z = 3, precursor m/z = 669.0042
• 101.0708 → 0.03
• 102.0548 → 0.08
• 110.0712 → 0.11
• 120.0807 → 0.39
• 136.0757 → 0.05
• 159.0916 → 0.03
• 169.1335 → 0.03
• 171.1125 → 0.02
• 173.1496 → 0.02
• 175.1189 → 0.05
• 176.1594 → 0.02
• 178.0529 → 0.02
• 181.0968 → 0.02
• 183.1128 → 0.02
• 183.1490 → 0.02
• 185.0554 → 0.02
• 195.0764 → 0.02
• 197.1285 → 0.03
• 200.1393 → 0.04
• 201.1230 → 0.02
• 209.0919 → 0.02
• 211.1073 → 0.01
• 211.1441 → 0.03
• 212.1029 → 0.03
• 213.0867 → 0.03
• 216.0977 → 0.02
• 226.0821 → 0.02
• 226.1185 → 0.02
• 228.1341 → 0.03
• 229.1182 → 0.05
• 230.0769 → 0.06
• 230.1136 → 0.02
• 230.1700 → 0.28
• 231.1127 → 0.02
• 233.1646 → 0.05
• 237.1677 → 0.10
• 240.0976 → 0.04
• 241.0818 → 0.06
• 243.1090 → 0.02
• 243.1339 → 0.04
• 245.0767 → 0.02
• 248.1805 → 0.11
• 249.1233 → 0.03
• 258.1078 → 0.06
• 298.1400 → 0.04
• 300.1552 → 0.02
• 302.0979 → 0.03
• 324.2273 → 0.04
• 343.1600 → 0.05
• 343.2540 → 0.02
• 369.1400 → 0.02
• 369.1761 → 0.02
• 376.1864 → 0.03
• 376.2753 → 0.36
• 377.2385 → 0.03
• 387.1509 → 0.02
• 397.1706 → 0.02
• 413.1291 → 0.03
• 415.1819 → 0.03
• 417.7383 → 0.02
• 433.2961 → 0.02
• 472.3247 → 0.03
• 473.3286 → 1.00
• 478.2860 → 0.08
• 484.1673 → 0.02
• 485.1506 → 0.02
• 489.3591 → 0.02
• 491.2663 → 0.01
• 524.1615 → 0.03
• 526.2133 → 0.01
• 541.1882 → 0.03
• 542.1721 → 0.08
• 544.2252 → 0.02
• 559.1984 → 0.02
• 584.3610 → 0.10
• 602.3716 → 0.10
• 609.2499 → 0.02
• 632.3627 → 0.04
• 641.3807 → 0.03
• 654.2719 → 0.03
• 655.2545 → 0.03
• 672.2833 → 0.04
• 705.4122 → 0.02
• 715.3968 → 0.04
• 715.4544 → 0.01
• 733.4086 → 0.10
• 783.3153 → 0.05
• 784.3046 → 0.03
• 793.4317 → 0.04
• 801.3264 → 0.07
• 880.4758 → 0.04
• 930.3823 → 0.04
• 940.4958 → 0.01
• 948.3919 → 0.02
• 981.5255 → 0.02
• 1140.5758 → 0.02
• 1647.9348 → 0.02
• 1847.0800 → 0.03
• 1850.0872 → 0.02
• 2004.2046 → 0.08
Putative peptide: QEEDGLEFLDNLEPK[TMT6plex] - 99%
Modified residues: a TMT 6/10/11-plex tag on K15
Molecular formula: C85[13C]4H138N19[15N]O32
Precursor error: +0.9 ppm
Intensity explained: 67%
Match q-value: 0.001
From protein: Desmocollin-2 (DSC2, Q02487)
Residues: 876-890
Peaks accounted for: y1 = 376.2753, y2 = 473.3286, y2++ = 237.1677, y3 = 602.3716, y4 = 715.4544, b2 = 258.1078, b3 = 387.1509, b5 = 559.1984, b6 = 672.2833, b7 = 801.3264, b8 = 948.3919, y3-H2O = 584.3610, y10-NH3++ = 715.3968, b2-H2O = 240.0976, b2-NH3 = 241.0818, b3-H2O = 369.1400, b4-H2O = 484.1673, b4-NH3 = 485.1506, b5-H2O = 541.1882, b5-NH3 = 542.1721, b6-H2O = 654.2719, b6-NH3 = 655.2545, b7-H2O = 783.3153, b7-NH3 = 784.3046, b8-H2O = 930.3823, a1 = 101.0708, a2 = 230.1136, internal GL = 171.1125, internal NL-CO = 200.1393, internal LD-CO = 201.1230, internal NL = 228.1341, internal LD = 229.1182, internal DN = 230.0769, internal LE = 243.1339, internal ED = 245.0767, internal GLE = 300.1552, internal EDG = 302.0979, internal LDN = 343.1600, internal FLD = 376.1864, internal EDGL = 415.1819, imm E = 102.0548, imm F = 120.0807, intact tag = 230.1700

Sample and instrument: Taxonomy: Homo sapiens. The digestion used trypsin. Instrument for these spectra: Q Exactive HF-X. Processing: isotope clusters collapsed and converted to charge 1; other peaks left as measured.